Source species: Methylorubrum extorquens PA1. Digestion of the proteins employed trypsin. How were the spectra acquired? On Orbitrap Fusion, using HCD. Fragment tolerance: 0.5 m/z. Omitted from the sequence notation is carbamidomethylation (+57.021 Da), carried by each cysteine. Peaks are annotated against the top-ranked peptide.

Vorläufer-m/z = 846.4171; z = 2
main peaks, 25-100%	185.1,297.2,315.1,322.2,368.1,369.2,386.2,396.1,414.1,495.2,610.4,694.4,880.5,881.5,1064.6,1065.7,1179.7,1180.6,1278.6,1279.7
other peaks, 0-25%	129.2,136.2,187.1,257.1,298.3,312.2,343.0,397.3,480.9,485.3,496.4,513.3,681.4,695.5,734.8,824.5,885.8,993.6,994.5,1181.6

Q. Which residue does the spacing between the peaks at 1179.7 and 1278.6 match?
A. The step is 98.9; valine (V) has residue mass 99.1 and matches it.

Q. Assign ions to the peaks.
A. 187.1 [b2], 297.2 [b4-H2O], 315.1 [b4], 322.2 [y2], 414.1 [b5], 485.3 [a6], 495.2 [b6-H2O], 513.3 [b6], 610.4 [b7-H2O], 681.4 [b8-H2O], 694.4 [y6], 695.5 [y6 isotope], 880.5 [y8], 881.5 [y8 isotope], 993.6 [y9], 1064.6 [y10], 1179.7 [y11], 1180.6 [y11 isotope], 1278.6 [y12]

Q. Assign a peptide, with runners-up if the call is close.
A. EGAGVVDALGEGVTDFR
Estimated probability: 99%

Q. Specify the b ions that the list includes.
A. b2, b4, b5 and b6.

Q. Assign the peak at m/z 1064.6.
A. Assignment for m/z 1064.6: y10, i.e. the last 10 residues (ALGEGVTDFR), charge 1+.